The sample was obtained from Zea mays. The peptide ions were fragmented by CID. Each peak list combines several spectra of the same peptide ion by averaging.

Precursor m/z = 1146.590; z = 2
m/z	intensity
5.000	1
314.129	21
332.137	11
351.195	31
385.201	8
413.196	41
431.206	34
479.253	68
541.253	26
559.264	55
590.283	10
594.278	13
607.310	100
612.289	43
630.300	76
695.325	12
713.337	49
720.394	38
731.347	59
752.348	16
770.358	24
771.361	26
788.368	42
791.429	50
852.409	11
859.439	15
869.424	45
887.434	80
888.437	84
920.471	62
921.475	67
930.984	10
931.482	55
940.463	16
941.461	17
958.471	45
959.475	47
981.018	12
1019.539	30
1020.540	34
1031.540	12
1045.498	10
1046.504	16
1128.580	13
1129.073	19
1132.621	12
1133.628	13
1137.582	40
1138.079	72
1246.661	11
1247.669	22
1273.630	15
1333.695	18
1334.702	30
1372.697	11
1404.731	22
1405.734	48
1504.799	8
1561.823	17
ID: ETTVQATGVASN(deam)LVEAIQGAGFK (high)
Formula: C99H162N26O36 | Monoisotopic mass: 2291.1645 Da | Bonds covered: 18 of 22 | Residues the ladder does not order: E1-T2, G19-A20, G21-K23
Labelled peaks:
b(3)-H2O 314.129
b(3) 332.137
y(3) 351.195
b(4)-H2O 413.196
b(4) 431.206
y(5) 479.253
b(5)-H2O 541.253
b(5) 559.264
y(6)-NH3 590.283
y(6) 607.310
b(6)-H2O 612.289
b(6) 630.300
b(7)-H2O 713.337
y(7) 720.394
b(7) 731.347
b(8)-H2O 770.358
b(8)-NH3 771.361
b(8) 788.368
y(8) 791.429
a(9) 859.439
b(9)-H2O 869.424
b(9) 887.434
b(9) 13C 888.437
y(9) 920.471
y(9) 13C 921.475
y(19)²⁺ 931.482
b(10)-H2O 940.463
b(10)-NH3 941.461
b(10) 958.471
b(10) 13C 959.475
y(20)²⁺ 981.018
y(10) 1019.539
y(10) 13C 1020.540
y(21)²⁺ 1031.540
b(11) 1045.498
y(11) 1132.621
y(11) 13C 1133.628
precursor-H2O²⁺ 1137.582
precursor-NH3²⁺ 1138.079
y(12) 1247.669
b(13) 1273.630
y(13) 1334.702
b(14) 1372.697
y(14) 1405.734
y(15) 1504.799
y(16) 1561.823